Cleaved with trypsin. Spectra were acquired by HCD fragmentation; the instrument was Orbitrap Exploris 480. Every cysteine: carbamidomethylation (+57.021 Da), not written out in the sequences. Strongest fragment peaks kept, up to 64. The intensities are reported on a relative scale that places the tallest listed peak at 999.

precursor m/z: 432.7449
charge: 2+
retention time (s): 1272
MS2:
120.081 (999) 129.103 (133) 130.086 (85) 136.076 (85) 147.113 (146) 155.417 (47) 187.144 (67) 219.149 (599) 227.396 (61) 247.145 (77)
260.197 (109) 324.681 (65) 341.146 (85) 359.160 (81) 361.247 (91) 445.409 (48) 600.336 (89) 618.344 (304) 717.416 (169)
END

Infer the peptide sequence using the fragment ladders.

Precursor m/z 432.7449 at 2+ works out to 863.475 Da neutral mass.

y series from the C-terminal end, starting value H2O + H+ (19.018):
y1 147.113: +128.095 = K
y2 260.197: +113.084 = L/I
y3 361.247: +101.050 = T
y5 618.344: +257.097 = perhaps A + W, or C(+57.02) + P, or E + Q (order unknown)
y6 717.416: +99.072 = V
Step from the last y ion to MH+: 147.07 = F

Sequence with mass gaps: FV<257.097>TLK. L is written for L/I.

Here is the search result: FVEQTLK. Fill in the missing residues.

EQ weighs 257.101, for the gap of 257.097.
The whole peptide comes to 863.475 Da, against 863.475 measured.

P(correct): 0.99
Assignments: 147.113 [y1], 260.197 [y2], 361.247 [y3], 618.344 [y5], 717.416 [y6], 247.145 [b2], 129.103 [y1-H2O], 130.086 [y1-NH3], 600.336 [y5-H2O], 219.149 [a2], 341.146 [internal EQT-H2O], 359.160 [internal EQT], 120.081 [F immonium]